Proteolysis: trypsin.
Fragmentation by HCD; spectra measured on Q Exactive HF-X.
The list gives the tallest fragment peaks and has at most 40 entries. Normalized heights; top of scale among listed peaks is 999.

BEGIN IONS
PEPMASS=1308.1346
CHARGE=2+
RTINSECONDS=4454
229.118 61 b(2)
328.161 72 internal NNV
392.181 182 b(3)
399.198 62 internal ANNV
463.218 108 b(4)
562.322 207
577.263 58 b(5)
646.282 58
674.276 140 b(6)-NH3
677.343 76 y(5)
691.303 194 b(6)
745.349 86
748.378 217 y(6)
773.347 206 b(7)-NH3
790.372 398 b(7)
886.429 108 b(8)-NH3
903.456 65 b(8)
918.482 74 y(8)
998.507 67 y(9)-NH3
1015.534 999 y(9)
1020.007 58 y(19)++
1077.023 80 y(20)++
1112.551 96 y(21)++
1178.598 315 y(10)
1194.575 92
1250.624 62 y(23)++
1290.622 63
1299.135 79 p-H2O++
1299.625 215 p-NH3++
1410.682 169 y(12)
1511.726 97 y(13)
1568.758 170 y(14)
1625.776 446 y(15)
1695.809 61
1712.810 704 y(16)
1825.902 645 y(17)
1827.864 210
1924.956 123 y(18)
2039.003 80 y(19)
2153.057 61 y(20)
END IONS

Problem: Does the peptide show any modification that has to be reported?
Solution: No.

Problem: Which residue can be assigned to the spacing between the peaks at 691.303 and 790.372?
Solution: Peak-to-peak difference 99.069; matches valine (V), residue mass 99.068.

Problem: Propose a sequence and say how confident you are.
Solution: DLYANNVLSGGTTMYPGIADRMQK (prob. 99%)

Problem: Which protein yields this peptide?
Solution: Actin, aortic smooth muscle (Acta2, P62737), residues 294 to 317; it is shared, with other genes numbering 3.

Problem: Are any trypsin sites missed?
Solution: 1, after R21.

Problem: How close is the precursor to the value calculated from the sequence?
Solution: Taking 1308.1333 as the calculated m/z, the error equals +1.0 ppm.

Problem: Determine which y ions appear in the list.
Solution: y5, y6, y8, y9, y10, y12, y13, y14, y15, y16, y17, y18, y19, y20, y21 and y23.